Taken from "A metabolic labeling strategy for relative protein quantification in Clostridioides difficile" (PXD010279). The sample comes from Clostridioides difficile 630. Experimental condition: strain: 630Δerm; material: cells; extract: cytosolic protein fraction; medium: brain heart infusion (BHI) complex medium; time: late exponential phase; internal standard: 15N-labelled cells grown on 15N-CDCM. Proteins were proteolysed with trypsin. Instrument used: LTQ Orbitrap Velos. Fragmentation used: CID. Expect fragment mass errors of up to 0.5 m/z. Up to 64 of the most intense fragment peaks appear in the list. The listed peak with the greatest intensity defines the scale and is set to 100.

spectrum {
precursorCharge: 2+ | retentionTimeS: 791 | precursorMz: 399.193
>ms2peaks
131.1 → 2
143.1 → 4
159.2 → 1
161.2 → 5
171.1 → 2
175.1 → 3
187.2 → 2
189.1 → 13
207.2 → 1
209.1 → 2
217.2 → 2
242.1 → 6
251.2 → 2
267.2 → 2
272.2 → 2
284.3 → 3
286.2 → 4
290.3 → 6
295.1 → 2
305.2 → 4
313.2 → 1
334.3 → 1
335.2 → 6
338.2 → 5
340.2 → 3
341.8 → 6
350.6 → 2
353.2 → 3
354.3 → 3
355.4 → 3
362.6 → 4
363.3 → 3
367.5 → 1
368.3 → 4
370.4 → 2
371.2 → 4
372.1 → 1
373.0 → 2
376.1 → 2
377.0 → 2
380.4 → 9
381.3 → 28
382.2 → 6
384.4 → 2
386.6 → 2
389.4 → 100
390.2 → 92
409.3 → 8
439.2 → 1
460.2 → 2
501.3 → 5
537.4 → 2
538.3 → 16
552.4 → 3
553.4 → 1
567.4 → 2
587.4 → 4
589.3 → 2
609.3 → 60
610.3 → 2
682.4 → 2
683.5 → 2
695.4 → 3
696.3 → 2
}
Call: STAEAYR
Estimated probability: 99%
Could also be: -
Formula: C33H52N10O13 | Bonds covered: 5 of 6 | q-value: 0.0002 | Protein's organism: Clostridioides difficile | Neutral mass: 796.371 Da
Matched peaks: 161.2 = a2, 175.1 = y1, 189.1 = b2, 242.1 = b3-H2O, 305.2 = y5++, 338.2 = y2, 371.2 = b4-H2O, 409.3 = y3, 460.2 = b5, 538.3 = y4, 609.3 = y5, 610.3 = y5 13C